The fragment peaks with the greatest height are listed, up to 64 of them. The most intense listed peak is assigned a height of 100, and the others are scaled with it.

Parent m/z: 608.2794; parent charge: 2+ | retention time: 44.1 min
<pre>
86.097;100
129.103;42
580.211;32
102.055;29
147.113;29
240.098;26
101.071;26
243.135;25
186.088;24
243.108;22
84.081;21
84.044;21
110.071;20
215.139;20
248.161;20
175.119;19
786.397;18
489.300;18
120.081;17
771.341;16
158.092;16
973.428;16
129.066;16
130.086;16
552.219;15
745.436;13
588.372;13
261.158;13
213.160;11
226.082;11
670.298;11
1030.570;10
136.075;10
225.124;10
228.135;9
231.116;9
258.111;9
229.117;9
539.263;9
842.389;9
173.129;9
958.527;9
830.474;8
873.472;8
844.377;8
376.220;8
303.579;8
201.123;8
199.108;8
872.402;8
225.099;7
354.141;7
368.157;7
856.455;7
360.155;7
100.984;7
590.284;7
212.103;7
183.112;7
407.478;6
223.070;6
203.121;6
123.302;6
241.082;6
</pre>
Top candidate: IEMATMGGYSR (0.99)
Modifications: none
Explained intensity: 33%
Bond coverage: 6 of 10
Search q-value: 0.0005
Protein: Low-density lipoprotein receptor-related protein 2 (LRP2, F1N6H1)
Precursor neutral mass: 1214.544 Da
Peaks accounted for: 86.097 immonium L/I; 102.055 immonium E; 243.135 b2; 84.044 immonium E-H2O; 215.139 a2; 175.119 y1; 771.341 y7; 158.092 y1-NH3; 973.428 y9; 670.298 y6; 136.075 immonium Y; 225.124 b2-H2O; 539.263 y5; 842.389 y8

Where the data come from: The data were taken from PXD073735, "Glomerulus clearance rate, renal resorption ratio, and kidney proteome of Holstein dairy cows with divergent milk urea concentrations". Sample origin: Bos taurus. Conditions of this sample: strain: German Holstein; material: kidney cortex and medulla; medium: total mixed ration, 15% crude protein. Proteolysis: trypsin. Measurements were performed with Q Exactive HF as the instrument.